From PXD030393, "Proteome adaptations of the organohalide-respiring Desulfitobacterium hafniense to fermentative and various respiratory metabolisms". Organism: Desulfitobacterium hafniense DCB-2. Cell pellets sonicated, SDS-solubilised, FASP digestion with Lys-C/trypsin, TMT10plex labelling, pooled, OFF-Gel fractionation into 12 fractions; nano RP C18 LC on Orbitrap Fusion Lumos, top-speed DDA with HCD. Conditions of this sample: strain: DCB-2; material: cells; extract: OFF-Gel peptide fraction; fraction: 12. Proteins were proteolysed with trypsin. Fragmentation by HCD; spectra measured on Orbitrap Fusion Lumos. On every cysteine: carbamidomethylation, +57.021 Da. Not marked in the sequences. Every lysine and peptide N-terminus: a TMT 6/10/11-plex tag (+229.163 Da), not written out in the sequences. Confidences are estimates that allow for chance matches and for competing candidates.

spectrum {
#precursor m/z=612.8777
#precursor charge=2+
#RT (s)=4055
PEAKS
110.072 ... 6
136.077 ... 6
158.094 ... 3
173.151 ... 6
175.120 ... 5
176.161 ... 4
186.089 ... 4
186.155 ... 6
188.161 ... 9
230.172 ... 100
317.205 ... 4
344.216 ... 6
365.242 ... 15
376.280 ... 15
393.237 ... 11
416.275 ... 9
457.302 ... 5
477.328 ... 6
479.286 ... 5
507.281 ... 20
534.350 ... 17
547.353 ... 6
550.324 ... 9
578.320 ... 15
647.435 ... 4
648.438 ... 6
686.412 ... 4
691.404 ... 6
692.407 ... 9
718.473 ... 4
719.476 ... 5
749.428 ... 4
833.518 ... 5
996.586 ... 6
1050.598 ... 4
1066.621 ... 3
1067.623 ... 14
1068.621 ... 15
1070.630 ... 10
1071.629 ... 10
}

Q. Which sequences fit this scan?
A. YNALGTK
Est. probability: 99%

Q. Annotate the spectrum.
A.
230.17: cleaved tag
507.28: b2
534.35: y3
578.32: b3
365.24: a1
376.28: y1
393.24: b1
550.32: a3
691.40: b4
136.08: imm Y
477.33: y2
479.29: a2
647.44: y4
718.47: y5

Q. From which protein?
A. ATPase (Dhaf_4450, B8FVQ3), residues 289 to 295.